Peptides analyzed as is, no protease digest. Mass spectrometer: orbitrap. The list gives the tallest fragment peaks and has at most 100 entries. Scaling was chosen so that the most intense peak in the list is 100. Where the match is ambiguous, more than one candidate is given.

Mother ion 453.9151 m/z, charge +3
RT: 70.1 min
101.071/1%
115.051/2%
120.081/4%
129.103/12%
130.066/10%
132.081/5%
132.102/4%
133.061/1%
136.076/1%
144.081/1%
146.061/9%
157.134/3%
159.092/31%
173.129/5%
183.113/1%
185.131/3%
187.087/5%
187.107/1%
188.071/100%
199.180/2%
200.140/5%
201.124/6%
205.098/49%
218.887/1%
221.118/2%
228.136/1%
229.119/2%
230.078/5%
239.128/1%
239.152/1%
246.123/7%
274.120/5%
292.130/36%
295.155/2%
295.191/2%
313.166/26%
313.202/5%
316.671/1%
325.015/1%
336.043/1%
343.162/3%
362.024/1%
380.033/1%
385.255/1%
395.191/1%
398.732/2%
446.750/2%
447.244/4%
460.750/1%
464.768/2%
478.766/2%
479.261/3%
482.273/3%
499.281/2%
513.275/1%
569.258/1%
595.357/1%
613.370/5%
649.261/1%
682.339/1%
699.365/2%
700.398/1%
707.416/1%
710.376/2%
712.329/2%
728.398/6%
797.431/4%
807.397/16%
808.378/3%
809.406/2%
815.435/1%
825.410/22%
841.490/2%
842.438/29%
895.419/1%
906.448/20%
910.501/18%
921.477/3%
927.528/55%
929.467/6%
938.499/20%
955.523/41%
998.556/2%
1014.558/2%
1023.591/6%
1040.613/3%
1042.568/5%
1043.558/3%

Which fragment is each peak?
a8 927.528; y1 205.098; b8 955.523; y2 292.130; W immonium 159.092; b7 842.438; b7-NH3 825.410; b8-NH3 938.499; b6 728.398; y1-H2O 187.087; y2-H2O 274.120; b5 613.370; int IDN 343.162; b4-H2O 482.273; b5-H2O 595.357; Q immonium 101.071; b2-H2O 239.152; b3 385.255; a6 700.398

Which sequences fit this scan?
KQKDIDNIISW [very strong, 99%]

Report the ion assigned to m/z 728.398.
That peak, m/z 728.398, is b6: the first 6 residues (KQKDID), charge 1+.

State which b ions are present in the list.
b3, b5, b6, b7 and b8.